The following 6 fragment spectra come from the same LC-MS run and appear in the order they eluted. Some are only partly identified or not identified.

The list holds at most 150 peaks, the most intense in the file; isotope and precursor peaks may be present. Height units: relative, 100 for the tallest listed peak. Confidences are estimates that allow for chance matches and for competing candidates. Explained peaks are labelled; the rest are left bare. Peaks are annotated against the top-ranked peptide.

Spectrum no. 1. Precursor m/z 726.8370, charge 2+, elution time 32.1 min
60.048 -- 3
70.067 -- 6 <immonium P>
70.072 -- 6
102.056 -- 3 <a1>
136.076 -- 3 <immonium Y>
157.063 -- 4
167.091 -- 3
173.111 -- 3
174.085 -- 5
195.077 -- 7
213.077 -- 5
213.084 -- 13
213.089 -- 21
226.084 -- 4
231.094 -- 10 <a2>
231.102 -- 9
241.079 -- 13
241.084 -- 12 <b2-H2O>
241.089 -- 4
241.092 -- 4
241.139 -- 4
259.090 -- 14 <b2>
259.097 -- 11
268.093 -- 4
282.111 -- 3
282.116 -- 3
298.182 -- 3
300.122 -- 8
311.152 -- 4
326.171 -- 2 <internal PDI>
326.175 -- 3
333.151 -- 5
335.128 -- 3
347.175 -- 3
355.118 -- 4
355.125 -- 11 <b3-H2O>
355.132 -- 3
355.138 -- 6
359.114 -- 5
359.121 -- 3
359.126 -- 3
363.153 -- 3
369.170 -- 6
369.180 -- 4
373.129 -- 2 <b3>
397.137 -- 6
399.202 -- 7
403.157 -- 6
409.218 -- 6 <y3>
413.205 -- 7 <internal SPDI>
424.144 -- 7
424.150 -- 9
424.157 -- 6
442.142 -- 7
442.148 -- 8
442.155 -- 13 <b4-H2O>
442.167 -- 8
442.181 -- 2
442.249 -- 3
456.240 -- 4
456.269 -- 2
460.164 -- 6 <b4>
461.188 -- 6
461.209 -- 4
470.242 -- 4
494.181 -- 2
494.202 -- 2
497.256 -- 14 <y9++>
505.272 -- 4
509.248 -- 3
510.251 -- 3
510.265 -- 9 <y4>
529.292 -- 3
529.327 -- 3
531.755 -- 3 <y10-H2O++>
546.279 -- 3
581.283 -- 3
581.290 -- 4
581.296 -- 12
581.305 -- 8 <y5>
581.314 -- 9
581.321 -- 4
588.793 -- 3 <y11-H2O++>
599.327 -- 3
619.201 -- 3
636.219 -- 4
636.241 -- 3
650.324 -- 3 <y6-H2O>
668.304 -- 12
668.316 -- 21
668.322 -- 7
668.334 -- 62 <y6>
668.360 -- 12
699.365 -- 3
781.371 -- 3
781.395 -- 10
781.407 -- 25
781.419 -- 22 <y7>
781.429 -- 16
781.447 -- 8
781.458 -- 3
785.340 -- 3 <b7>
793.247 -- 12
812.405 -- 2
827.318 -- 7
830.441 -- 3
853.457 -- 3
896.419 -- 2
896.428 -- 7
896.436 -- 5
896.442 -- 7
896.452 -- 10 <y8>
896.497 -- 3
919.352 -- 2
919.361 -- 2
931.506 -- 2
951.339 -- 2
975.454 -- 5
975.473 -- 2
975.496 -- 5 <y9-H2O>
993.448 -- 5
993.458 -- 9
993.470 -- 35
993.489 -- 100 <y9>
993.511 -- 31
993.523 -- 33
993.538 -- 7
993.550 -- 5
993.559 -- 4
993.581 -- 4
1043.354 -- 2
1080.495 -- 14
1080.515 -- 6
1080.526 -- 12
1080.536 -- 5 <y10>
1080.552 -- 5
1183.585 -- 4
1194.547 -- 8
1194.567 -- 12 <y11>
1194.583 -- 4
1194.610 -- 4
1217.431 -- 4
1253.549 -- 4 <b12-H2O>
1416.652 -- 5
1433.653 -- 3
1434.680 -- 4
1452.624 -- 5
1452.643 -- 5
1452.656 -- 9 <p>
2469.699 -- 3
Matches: {"EENSPDISATRAY": 0.99}
Calculated mass: 1451.6529 Da; Precursor error: +4.5 ppm; Protein match: Ubiquitin carboxyl-terminal hydrolase 37 (USP37, Q86T82)

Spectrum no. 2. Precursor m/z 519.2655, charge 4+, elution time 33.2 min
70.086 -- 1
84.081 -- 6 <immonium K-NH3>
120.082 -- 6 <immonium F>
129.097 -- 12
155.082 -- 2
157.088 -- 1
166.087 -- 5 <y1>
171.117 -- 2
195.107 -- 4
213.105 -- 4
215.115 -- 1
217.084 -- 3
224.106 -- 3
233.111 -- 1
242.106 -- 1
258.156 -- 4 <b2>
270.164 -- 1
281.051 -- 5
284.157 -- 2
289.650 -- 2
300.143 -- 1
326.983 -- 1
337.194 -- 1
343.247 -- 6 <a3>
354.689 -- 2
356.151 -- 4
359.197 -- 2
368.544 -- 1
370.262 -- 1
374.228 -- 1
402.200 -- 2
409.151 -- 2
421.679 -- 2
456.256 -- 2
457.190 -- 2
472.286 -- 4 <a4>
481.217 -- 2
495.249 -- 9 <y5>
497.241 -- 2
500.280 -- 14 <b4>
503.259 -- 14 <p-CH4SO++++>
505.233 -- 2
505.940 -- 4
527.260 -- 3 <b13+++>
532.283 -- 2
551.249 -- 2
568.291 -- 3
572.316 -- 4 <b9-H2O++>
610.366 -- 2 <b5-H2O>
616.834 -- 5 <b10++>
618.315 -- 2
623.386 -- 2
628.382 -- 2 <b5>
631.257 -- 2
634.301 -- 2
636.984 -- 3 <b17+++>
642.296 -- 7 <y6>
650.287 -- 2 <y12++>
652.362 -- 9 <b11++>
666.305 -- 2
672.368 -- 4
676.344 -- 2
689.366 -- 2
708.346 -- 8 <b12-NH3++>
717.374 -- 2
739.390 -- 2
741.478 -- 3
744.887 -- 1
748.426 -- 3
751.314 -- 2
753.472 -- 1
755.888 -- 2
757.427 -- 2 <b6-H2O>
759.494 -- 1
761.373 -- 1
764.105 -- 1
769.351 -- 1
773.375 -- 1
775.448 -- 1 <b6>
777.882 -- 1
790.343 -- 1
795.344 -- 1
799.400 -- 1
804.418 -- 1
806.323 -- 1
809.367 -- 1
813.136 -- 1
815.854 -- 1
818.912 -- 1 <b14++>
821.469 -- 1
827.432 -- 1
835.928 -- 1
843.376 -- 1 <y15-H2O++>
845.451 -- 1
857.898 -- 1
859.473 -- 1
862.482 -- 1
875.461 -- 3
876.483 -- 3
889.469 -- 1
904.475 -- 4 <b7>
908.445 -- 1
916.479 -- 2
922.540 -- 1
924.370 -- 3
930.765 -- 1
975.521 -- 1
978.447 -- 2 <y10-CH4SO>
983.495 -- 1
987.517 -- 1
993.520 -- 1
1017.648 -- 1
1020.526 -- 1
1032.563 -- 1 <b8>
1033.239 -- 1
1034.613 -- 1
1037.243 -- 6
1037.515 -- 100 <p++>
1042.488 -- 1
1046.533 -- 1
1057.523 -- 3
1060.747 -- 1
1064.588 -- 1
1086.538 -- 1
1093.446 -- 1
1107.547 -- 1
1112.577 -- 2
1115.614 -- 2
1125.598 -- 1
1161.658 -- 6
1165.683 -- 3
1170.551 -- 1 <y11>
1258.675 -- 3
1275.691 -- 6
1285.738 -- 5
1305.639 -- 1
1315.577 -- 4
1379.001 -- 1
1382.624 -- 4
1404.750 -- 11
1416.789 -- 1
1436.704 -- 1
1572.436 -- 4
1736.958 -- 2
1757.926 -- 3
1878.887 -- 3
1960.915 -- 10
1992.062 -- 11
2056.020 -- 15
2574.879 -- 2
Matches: {"RTIEKFEKEAAEM(+15.99)GKGSF": 0.98}
Calculated mass: 2073.0201 Da; Precursor error: +6.2 ppm

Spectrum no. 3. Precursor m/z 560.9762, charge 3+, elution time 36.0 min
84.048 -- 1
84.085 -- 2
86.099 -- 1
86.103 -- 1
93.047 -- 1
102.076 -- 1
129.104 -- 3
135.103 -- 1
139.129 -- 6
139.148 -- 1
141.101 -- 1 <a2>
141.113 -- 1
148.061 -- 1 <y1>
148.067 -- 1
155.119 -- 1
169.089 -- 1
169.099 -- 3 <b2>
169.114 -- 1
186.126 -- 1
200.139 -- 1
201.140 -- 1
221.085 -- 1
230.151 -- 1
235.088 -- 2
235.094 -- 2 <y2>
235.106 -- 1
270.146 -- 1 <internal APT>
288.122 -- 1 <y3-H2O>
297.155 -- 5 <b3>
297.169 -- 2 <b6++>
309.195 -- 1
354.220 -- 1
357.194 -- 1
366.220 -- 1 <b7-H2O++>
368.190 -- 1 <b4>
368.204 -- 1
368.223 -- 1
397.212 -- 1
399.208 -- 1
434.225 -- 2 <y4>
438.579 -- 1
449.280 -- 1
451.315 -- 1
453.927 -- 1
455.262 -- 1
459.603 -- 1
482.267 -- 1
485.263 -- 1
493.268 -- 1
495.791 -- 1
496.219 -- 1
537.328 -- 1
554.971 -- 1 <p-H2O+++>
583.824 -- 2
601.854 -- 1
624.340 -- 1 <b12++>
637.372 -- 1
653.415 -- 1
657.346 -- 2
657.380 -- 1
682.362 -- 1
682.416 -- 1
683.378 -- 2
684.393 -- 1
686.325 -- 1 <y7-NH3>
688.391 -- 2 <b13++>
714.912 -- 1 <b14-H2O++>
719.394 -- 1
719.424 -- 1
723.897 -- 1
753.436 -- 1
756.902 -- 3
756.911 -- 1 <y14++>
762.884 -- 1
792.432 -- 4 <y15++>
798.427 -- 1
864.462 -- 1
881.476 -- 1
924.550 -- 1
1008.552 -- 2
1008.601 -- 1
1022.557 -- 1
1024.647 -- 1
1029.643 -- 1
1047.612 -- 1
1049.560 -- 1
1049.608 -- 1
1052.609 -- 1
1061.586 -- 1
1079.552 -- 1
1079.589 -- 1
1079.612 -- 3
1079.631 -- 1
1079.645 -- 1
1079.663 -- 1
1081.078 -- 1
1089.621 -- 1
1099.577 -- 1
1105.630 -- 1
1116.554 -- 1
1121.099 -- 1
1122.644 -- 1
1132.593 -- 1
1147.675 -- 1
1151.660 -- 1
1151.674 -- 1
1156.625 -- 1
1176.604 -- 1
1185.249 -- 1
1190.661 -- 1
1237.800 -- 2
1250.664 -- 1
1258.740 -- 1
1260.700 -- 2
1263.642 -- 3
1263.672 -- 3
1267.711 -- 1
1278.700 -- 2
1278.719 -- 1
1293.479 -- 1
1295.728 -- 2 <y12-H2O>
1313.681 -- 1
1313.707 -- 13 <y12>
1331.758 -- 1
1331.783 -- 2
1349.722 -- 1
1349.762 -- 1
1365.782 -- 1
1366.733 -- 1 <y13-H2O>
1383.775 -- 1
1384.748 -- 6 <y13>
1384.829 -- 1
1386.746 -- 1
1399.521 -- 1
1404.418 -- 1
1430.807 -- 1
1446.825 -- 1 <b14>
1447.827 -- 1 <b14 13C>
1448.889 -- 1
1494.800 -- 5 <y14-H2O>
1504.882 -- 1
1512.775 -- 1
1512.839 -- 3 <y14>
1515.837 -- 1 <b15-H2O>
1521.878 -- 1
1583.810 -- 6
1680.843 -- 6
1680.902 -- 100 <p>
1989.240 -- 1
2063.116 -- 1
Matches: {"PAQAPKRTQAPTKASE": 0.98}
Calculated mass: 1679.8955 Da; Precursor error: +6.7 ppm; Protein match: Large ribosomal subunit protein eL29 (RPL29, P47914)

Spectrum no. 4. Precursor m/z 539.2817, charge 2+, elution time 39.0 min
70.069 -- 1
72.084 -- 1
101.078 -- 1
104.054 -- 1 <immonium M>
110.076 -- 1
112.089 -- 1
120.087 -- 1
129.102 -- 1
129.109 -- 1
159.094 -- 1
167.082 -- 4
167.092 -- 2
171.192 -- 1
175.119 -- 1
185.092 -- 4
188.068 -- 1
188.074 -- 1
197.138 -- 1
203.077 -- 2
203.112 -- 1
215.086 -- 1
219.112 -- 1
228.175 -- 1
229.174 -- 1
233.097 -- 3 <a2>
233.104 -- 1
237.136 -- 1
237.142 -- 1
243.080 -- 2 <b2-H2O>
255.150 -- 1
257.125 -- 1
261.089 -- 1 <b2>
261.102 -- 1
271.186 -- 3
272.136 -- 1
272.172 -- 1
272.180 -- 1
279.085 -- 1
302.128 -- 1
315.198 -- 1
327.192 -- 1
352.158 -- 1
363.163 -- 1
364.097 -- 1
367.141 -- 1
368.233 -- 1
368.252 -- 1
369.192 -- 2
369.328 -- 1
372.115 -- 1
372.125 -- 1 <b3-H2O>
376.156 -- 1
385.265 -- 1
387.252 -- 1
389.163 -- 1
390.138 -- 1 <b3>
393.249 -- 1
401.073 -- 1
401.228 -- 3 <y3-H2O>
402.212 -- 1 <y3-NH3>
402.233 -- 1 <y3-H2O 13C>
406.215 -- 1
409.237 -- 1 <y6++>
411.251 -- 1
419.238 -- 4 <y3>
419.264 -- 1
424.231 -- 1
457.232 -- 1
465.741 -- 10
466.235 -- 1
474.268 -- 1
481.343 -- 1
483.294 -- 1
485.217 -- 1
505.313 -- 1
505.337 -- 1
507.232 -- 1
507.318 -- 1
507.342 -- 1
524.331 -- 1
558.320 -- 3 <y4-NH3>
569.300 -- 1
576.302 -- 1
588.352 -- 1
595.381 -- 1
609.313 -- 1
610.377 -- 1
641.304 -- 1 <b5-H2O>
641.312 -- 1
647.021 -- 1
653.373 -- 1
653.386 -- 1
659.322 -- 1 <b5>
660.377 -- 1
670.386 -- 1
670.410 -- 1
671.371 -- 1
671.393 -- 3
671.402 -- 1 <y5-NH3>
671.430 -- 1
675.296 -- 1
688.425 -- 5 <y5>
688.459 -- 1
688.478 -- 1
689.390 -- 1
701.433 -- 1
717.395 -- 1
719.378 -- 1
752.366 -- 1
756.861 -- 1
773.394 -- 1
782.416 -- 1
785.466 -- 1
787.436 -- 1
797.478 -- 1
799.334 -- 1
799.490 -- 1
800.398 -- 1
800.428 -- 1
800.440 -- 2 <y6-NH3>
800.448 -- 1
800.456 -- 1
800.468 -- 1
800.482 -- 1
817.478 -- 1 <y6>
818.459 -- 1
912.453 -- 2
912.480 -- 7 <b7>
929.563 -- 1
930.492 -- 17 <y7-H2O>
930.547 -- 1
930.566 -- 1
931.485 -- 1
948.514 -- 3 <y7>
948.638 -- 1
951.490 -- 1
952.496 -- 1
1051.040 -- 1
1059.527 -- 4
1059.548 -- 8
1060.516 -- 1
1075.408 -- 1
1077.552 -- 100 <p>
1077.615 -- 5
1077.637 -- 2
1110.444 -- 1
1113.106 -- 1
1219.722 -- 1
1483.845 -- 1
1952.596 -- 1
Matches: {"EMEIRPRF": 0.95}
Calculated mass: 1076.5437 Da; Precursor error: +4.8 ppm; Protein match: Dolichyl-diphosphooligosaccharide--protein glycosyltransferase subunit 1 (RPN1, P04843)

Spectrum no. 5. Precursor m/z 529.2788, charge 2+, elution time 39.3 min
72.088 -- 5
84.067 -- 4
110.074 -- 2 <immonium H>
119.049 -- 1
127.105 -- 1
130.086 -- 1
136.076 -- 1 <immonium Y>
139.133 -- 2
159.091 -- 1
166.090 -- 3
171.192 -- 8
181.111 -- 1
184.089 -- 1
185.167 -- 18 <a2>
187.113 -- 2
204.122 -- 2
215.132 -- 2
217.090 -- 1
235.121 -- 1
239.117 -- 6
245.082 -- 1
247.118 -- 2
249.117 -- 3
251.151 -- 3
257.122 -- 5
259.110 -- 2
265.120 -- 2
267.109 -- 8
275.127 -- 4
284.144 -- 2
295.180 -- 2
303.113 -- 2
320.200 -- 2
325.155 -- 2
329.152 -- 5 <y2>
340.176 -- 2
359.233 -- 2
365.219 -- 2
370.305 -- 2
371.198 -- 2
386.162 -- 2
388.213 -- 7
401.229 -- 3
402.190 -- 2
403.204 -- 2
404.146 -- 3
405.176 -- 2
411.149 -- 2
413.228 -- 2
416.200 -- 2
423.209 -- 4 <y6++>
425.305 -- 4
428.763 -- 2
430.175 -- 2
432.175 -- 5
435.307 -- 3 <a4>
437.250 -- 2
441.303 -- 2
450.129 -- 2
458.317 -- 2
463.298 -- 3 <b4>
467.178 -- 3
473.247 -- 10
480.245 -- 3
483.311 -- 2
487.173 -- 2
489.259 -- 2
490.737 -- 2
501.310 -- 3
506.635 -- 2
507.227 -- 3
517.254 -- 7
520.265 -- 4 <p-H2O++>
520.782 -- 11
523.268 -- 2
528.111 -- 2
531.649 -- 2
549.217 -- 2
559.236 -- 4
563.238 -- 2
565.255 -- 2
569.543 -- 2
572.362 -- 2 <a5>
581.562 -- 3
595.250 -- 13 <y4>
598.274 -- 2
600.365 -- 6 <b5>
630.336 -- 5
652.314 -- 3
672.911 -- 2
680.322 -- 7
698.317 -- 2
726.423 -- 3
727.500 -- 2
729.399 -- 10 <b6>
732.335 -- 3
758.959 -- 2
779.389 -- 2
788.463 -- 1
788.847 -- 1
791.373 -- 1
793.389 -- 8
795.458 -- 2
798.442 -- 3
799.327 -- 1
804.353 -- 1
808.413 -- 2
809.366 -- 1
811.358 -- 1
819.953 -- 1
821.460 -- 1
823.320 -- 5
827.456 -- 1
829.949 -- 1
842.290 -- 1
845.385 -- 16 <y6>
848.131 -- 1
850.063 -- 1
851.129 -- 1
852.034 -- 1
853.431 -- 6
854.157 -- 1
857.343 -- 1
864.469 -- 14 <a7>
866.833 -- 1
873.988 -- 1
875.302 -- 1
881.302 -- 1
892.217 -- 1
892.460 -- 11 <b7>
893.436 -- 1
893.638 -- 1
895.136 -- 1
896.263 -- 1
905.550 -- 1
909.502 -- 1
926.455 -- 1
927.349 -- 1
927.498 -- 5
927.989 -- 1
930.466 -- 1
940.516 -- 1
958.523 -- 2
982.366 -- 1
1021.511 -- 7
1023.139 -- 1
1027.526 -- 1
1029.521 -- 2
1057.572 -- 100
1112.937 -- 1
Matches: {"VILHHEYF": 0.25}

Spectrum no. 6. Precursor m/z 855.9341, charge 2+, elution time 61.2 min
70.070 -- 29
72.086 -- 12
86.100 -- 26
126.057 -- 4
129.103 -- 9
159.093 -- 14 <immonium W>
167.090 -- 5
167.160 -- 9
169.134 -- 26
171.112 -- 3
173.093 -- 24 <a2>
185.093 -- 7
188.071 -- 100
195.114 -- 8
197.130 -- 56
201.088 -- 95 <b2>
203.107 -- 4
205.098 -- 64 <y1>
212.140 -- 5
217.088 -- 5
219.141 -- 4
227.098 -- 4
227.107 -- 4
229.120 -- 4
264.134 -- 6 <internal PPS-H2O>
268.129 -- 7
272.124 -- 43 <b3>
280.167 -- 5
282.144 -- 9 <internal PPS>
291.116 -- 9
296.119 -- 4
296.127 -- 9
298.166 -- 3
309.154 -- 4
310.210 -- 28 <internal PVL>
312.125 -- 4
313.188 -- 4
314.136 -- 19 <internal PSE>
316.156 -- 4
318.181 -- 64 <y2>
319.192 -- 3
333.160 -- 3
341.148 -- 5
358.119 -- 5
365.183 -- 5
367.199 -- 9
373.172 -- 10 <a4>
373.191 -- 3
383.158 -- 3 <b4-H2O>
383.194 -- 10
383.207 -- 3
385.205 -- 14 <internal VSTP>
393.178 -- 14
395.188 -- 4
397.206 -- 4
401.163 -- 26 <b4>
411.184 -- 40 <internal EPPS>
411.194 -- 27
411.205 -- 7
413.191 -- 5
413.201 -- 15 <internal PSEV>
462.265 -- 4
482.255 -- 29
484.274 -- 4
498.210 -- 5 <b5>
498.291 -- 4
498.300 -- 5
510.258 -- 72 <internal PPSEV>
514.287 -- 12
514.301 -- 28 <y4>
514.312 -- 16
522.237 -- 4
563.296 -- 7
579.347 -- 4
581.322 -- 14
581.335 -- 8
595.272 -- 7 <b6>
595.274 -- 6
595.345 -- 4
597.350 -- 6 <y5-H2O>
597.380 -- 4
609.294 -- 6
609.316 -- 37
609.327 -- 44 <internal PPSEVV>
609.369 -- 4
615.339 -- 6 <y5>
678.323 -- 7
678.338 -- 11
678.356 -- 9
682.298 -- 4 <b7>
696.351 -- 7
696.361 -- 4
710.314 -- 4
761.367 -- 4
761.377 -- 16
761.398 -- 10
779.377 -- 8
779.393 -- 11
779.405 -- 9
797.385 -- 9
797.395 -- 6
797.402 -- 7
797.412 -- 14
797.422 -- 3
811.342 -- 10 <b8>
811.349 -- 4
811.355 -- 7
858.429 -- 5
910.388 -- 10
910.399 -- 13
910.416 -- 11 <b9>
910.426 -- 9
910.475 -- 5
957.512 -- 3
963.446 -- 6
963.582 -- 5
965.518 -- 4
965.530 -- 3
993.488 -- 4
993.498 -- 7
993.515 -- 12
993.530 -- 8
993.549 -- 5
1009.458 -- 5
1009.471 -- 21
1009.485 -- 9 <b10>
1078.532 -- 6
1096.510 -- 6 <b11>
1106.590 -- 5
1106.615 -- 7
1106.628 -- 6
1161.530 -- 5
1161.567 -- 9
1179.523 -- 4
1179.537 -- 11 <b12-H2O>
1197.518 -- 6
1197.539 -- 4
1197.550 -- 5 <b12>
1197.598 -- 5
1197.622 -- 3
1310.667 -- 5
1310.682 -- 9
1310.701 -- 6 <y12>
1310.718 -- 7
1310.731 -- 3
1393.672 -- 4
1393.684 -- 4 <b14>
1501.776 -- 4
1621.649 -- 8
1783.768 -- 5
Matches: {"AEAEPPSEVVSTPVLW": 0.99}
Calculated mass: 1709.8512 Da; Precursor error: +1.4 ppm; Protein match: Exosome complex component RRP45 (EXOSC9, Q06265)

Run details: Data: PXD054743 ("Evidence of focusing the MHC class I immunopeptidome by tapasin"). This sample is of Homo sapiens origin. Non-denaturing cell lysis, MHC class I immunoaffinity purification with pan-HLA class I antibody W6/32, acid elution of peptides, fractionation into 9 peptide pools per line; DDA on a SCIEX TripleTOF 5600+. Conditions of this sample: strain: LCL 721.220; material: B-lymphoblast cell line; genotype: HLA-B*44:02 with tapasin; extract: MHC class I immunoaffinity purified peptides, acid eluted; fraction: 8. The spectra come from peptides that were not subjected to protease digestion. For these measurements the instrument was TripleTOF 5600.